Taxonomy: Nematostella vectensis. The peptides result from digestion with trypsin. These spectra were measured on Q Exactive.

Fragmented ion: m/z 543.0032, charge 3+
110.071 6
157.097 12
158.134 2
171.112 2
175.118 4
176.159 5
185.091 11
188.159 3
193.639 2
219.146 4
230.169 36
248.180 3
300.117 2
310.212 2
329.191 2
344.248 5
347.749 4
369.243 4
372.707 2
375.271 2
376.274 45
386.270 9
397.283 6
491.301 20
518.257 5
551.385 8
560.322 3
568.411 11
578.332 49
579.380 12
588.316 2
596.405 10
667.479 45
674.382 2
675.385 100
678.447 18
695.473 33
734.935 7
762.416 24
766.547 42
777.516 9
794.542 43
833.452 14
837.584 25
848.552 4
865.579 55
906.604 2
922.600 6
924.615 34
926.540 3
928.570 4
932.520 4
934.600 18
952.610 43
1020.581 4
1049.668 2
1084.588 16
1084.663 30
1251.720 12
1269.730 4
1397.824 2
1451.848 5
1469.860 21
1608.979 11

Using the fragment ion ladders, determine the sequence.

Converting the precursor at m/z 543.0032 (3+) to neutral mass gives 1625.988 Da.

The y series goes from the C-terminus, and its starting value is water plus a proton (19.018):
y1 376.274: +357.256 = K(+229.16)
y2 491.301: +115.027 = D
y3 578.332: +87.031 = S
y4 675.385: +97.053 = P
y5 762.416: +87.031 = S
y6 833.452: +71.036 = A
y7 932.520: +99.068 = V
The gap from the last y ion to the whole peptide (MH+) is 694.48, which corresponds to unidentified residues

Beginning at a proton (1.007), read the b ions from the N-terminus:
b1 386.270: +385.263 = R with the terminal +229.16
b3 596.405: +210.135 = a gap consistent with L/I + P
b4 695.473: +99.068 = V
b5 794.542: +99.069 = V
b6 865.579: +71.037 = A
b7 952.610: +87.031 = S
b8 1049.668: +97.058 = P
b10 1251.720: +202.052 = a gap consistent with D + S
From the last b ion to the whole peptide (MH+ - H2O): 357.26 = K(+229.16)

So far the sequence reads [TMT6plex]-R{210.135}VVASPSDK[TMT6plex], with masses in place of the unread parts.

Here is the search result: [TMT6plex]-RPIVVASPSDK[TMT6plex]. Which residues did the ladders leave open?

The gap of 210.135 is PI, calculated 210.137.
Peptide mass: 1625.987 Da (calculated).

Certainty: very high
Annotated peaks: 157.097 int SP-CO | 171.112 int VA | 185.091 int SP | 193.639 b1 2+ | 230.169 intact tag | 300.117 int PSD | 310.212 int PIV | 329.191 y4-H2O 2+ | 372.707 y5-H2O 2+ | 376.274 y1 | 386.270 b1 | 491.301 y2 | 560.322 y3-H2O | 568.411 a3 | 578.332 y3 | 579.380 b3-NH3 | 596.405 b3 | 667.479 a4 | 675.385 y4 | 678.447 b4-NH3 | 695.473 b4 | 762.416 y5 | 766.547 a5 | 777.516 b5-NH3 | 794.542 b5 | 833.452 y6 | 837.584 a6 | 848.552 b6-NH3 | 865.579 b6 | 924.615 a7 | 932.520 y7 | 934.600 b7-H2O | 952.610 b7 | 1049.668 b8 | 1251.720 b10